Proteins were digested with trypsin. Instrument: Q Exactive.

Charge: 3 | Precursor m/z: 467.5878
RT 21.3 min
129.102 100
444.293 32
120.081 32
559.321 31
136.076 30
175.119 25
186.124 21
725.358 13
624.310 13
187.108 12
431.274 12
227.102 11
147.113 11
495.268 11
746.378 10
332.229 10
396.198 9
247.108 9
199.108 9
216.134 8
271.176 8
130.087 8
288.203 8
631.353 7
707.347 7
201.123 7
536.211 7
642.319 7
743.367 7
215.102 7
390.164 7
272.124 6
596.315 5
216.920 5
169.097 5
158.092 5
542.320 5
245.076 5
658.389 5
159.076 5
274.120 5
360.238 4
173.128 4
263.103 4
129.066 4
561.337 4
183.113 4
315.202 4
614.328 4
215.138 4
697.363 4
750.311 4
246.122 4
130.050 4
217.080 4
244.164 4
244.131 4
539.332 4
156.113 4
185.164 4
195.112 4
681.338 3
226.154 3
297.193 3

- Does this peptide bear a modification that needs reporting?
  No, none.

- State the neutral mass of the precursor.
  That works out to 1399.742 Da: (m/z − 1.00728) × 3.

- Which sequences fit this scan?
  EQRVETVDGVLR, probability 0.99

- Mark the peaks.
  y1-NH3 (158.092); y1 (175.119); y2-NH3 (271.176); internal-VDG (272.124); y2 (288.203); b3-H2O (396.198); y4 (444.293); b4-H2O (495.268); y5 (559.321); a5 (614.328); b5-H2O (624.310); b5 (642.319); y6 (658.389); b6-H2O (725.358); b6 (743.367)

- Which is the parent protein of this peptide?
  ATP citrate synthase (AA0117_g249, A0A177DSJ7, Alternaria alternata), residues 111 to 122.

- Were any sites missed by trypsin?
  Missed cleavages: 1; C-terminal to R3.